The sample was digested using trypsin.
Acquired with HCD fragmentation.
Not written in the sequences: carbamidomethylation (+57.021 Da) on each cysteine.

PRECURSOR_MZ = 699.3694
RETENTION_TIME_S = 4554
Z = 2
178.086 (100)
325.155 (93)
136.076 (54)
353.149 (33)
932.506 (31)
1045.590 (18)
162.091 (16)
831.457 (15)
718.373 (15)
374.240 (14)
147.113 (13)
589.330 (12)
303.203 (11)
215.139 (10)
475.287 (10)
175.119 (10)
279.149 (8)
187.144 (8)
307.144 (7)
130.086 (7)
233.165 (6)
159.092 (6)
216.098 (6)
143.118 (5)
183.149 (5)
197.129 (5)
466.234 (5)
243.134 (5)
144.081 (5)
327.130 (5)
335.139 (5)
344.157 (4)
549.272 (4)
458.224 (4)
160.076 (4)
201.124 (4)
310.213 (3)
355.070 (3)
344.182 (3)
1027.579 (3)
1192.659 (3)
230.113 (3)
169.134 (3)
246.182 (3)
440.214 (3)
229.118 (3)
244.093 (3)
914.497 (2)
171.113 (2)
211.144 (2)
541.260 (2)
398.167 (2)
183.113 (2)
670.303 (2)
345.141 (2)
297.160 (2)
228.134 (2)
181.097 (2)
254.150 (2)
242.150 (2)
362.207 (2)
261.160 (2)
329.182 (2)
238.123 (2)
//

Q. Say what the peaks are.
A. 147.113 y1 +K | 246.182 y2 +V | 303.203 y3 +G | 374.240 y4 +A | 475.287 y5 +T | 589.330 y6 +N | 718.373 y7 +E | 831.457 y8 +L | 932.506 y9 +T | 1045.590 y10 +L | 1192.659 y11 +F | 353.149 b2 +[Acetyl]-YF | 466.234 b3 +L | 130.086 y1-NH3 | 914.497 y9-H2O | 1027.579 y10-H2O | 335.139 b2-H2O | 549.272 b4-H2O | 178.086 a1 | 325.155 a2 | 187.144 internal LT-CO | 197.129 internal LT-H2O | 215.139 internal LT | 216.098 internal NT | 228.134 internal AGV | 230.113 internal TAG | 233.165 internal FL-CO | 243.134 internal LE | 244.093 internal EN | 261.160 internal FL | 327.130 internal ENT-H2O | 329.182 internal TAGV | 344.157 internal NTAG | 344.182 internal TLE | 345.141 internal ENT | 362.207 internal FLT | 458.224 internal TLEN | 136.076 Imm-Y

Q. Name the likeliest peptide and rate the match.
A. [Acetyl]-YFLTLENTAGVK
ID confidence: 99%